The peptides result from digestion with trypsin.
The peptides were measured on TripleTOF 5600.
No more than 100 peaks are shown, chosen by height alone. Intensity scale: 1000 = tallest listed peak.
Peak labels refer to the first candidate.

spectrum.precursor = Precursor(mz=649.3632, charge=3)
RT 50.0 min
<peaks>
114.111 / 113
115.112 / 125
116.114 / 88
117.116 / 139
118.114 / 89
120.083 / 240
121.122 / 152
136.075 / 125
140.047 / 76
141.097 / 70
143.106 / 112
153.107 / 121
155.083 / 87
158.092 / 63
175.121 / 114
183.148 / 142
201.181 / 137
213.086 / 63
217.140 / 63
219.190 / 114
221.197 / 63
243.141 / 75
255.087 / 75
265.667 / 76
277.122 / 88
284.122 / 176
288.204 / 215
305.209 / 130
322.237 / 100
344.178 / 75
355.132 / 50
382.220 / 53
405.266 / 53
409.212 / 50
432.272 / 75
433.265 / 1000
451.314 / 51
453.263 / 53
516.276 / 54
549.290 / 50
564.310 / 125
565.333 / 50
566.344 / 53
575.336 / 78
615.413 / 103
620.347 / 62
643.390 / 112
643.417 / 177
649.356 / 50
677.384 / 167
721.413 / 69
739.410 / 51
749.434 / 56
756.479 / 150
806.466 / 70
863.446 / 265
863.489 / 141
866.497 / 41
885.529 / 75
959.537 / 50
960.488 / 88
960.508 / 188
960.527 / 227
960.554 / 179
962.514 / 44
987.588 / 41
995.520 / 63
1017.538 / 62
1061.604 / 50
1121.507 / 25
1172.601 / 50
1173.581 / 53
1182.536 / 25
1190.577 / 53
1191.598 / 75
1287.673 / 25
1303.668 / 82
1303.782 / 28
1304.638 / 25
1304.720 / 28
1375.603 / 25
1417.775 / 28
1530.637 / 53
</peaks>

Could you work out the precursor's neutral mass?
1945.068 Da; that is (m/z − 1.00728) times 3.

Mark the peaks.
{"433.265": "b1", "863.446": "y7", "288.204": "y2", "960.508": "y8", "643.417": "b3", "284.122": "int PGE", "677.384": "y5", "121.122": "tag reporter", "756.479": "b4", "117.116": "tag reporter", "305.209": "intact tag", "564.310": "y4", "115.112": "tag reporter", "175.121": "y1", "114.111": "tag reporter", "615.413": "a3", "118.114": "tag reporter", "116.114": "tag reporter", "1303.668": "y11", "344.178": "int LET", "885.529": "b5", "158.092": "y1-NH3", "405.266": "a1", "1173.581": "y10-NH3", "1190.577": "y10", "1172.601": "y10-H2O"}

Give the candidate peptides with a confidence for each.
{"[iTRAQ8plex]-QPLLETPGEIFELR": "99%"}

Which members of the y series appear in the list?
y1, y2, y4, y5, y7, y8, y10 and y11.

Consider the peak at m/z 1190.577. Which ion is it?
What appears at m/z 1190.577 is y10, namely the last 10 residues (ETPGEIFELR), charge 1+.

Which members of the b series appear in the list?
b1, b3, b4 and b5.